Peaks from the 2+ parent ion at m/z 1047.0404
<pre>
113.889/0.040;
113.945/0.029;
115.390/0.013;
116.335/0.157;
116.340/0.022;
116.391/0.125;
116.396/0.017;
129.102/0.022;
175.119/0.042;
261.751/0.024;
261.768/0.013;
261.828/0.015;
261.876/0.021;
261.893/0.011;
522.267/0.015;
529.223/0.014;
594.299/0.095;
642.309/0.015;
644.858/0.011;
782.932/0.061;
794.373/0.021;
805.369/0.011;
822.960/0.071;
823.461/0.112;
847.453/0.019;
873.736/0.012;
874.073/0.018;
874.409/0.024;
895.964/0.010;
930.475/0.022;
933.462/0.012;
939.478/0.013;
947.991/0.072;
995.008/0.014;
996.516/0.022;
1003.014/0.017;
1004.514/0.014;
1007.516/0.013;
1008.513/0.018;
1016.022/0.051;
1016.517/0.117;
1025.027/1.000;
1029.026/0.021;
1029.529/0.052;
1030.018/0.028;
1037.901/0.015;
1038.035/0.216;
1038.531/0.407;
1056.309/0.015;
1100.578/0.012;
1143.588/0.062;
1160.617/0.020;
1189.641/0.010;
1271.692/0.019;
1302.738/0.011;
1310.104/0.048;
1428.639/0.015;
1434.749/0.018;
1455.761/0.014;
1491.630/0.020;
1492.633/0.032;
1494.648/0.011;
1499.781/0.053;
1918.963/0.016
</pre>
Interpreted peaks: 175.12 -> y1+; 529.22 -> b5+; 594.30 -> y5+; 642.31 -> b6+; 644.86 -> y11++; 782.93 -> y13++; 794.37 -> y7+; 805.37 -> b7+; 847.45 -> y14++; 895.96 -> y15-NH3++; 933.46 -> b8+; 939.48 -> y16-NH3++; 947.99 -> y16++; 996.52 -> y17++; 1038.04 -> precursor-H2O++; 1038.53 -> precursor-NH3++; 1160.62 -> y10+; 1271.69 -> y11-NH3+; 1434.75 -> y12-NH3+; 1499.78 -> b13+; 1918.96 -> b17+
Proposed sequence: TPSNELYKPLRAEGTNFR
Confidence: 99%
Runners-up: n/a
Modified residues: none; Chemical formula: C92H145N27O29; Error: -1.9 ppm; Explained intensity: 33%; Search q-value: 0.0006; Protein: Programmed cell death 6-interacting protein (PDCD6IP, Q8WUM4); Residues: 479-496; Observed mass: 2092.066 Da; Residues the ladder does not order: S3-N4, P9-R11, A12-E13, G14-F17

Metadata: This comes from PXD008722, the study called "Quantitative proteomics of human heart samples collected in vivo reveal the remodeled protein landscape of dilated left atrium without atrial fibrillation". Species sampled: Homo sapiens. Experimental condition: material: right atrium biopsy; clinical group: mitral valve regurgitation; fraction: 8. Digestion enzyme: trypsin. How were the spectra acquired? On Q Exactive, using HCD.